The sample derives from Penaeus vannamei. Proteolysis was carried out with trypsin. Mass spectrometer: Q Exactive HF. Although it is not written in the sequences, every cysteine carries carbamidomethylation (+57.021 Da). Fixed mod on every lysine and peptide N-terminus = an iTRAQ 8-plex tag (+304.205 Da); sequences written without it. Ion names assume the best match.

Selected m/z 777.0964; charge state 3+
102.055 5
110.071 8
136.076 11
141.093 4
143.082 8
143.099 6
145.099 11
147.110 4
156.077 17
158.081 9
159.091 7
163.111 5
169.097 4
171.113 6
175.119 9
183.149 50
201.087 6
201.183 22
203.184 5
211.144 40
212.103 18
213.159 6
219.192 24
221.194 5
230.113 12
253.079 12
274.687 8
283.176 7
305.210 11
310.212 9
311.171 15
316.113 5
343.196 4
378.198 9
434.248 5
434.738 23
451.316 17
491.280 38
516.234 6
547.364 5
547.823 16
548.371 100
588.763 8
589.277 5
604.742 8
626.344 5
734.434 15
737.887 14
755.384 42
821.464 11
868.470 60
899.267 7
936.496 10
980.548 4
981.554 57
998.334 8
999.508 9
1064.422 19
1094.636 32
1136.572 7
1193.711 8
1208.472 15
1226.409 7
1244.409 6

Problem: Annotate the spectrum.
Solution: [(451.316, "y1+ +K"), (548.371, "y2+ +P"), (274.687, "y2++"), (734.434, "y4+ +GE"), (821.464, "y5+ +S"), (936.496, "y6+ +D"), (1136.572, "y8+ +AE"), (626.344, "b3+ +GTY"), (755.384, "b4+ +E"), (868.470, "b5+ +I"), (981.554, "b6+ +L"), (1094.636, "b7+ +L"), (1193.711, "b8+ +V"), (171.113, "int(VA)"), (201.087, "int(AE)"), (213.159, "int(LV)"), (316.113, "int(AED)"), (102.055, "imm E"), (136.076, "imm Y"), (305.210, "cleaved tag")]

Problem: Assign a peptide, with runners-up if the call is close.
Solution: GTYEILLVAEDSGEPK - almost certain

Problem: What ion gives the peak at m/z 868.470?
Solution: The peak at m/z 868.470 is b5+: the first 5 residues (GTYEI), charge 1+.

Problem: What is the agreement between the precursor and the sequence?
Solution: Calc. m/z 777.0964, error 0.0 ppm.